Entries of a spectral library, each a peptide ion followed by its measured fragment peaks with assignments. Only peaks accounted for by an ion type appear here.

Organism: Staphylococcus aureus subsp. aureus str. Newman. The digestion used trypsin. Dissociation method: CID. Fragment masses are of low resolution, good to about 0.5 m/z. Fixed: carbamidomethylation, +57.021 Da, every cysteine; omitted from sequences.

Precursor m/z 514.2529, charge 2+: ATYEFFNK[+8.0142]
{173.09, 7} "b2"
{269.20, 4} "y2"
{318.22, 14} "b3-H2O"
{416.31, 8} "y3"
{428.25, 35} "y6^2"
{465.38, 10} "b4"
{478.78, 11} "y7^2"
{505.28, 100} "precursor-H2O^2"
{563.45, 17} "y4"
{594.44, 4} "b5-H2O"
{612.38, 6} "b5"
{692.47, 21} "y5"
{741.43, 4} "b6-H2O"
{759.45, 4} "b6"
{855.52, 66} "y6"
{873.58, 4} "b7"
Match probability: 99%